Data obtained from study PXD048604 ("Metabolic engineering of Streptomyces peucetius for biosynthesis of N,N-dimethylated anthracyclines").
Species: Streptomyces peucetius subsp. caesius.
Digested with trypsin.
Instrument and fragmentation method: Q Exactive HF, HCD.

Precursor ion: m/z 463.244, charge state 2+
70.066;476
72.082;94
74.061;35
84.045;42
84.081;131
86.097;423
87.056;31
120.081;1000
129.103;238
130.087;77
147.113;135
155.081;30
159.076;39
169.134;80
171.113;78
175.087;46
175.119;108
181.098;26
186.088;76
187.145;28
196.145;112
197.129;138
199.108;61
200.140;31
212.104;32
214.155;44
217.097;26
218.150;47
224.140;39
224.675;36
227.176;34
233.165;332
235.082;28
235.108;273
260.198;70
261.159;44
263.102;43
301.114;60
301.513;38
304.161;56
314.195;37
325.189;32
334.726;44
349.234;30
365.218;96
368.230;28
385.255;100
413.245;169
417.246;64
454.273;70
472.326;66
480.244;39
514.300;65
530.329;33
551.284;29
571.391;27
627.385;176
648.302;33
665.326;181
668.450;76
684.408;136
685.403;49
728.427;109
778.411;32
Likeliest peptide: FLNADFAK - 0.99
Modifications: none | Chemical formula: C44H64N10O12 | Theoretical neutral mass: 924.4705 Da | Bonds covered: 7 of 7 | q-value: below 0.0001 | Protein: ABC transporter substrate-binding protein (OGH68_22465, A0ABY6IB75) | Position in protein: 262-269 | Taxon: Streptomyces peucetius | Measured neutral mass: 924.473 Da | Order taken from the database: none
Ion assignments: imm. K-NH3 (84.081), imm. L/I (86.097), imm. N (87.056), imm. F (120.081), y1-H2O (129.103), y1-NH3 (130.087), y1 (147.113), y2-H2O (200.140), y2 (218.150), a2 (233.165), b2 (261.159), internal NAD (301.114), y3 (365.218), y4 (480.244), y5 (551.284), y6-NH3 (648.302), y6 (665.326), y7 (778.411)
Probable second peptide in the scan: VPTLEPLR, charge 2, m/z 462.78; its peaks: y1 (175.119), b2 (197.129), y3 (385.255), y4 (514.300), y5 (627.385), y6 (728.427)